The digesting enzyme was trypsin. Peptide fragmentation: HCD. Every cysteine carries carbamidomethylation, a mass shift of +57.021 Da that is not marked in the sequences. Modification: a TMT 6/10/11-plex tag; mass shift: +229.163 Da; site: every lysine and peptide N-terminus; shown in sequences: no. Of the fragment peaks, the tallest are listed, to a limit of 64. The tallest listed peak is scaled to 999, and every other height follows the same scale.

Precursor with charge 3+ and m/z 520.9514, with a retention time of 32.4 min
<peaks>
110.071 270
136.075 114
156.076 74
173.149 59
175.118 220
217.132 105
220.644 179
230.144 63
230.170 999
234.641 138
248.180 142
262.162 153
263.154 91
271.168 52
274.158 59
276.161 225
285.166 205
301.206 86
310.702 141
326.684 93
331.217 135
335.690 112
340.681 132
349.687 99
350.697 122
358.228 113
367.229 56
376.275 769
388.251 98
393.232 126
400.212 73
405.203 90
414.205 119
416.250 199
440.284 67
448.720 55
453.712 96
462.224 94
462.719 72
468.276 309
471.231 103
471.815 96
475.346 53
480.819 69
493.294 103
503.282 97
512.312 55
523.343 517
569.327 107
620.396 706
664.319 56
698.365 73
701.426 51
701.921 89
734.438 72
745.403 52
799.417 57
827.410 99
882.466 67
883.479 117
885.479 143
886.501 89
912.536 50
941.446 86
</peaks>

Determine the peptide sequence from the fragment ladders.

The precursor sits at m/z 520.9514 with charge 3+, so the neutral mass is 1559.832 Da.

Starting from water plus a proton (19.018), the y series reads from the C-terminus:
y1 376.275: +357.257 = K(+229.16)
y2 523.343: +147.068 = F
y3 620.396: +97.053 = P
y4 734.438: +114.042 = N
Gap from the last y ion to MH+: 826.40 = residues not identified by this step

Start at 1.007 (a proton) and follow the b series from the N-terminus:
b1 331.217: +330.210 = T with the terminal +229.16
b2 468.276: +137.059 = H
b3 569.327: +101.051 = T
b4 698.365: +129.038 = E
b5 827.410: +129.045 = E
b6 941.446: +114.036 = N
MH+ - H2O - last b ion: 601.38 = residues not identified by this step

The peptide that matches is THTEENPFK, with a calculated mass of 1559.835 Da.

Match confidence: very high
Annotation: 230.17 -> cleaved tag, 376.28 -> y1, 620.40 -> y3, 523.34 -> y2, 468.28 -> b2, 110.07 -> imm(H), 276.16 -> b3-18(2+), 285.17 -> b3(2+), 310.70 -> y3(2+), 234.64 -> b2(2+), 331.22 -> b1, 340.68 -> b4-18(2+), 414.21 -> b5(2+), 569.33 -> b3, 471.23 -> b6(2+), 827.41 -> b5, 349.69 -> b4(2+), 462.22 -> b6-18(2+), 405.20 -> b5-18(2+), 941.45 -> b6, 698.37 -> b4, 462.72 -> b6-17(2+), 734.44 -> y4, 440.28 -> a2, 799.42 -> a5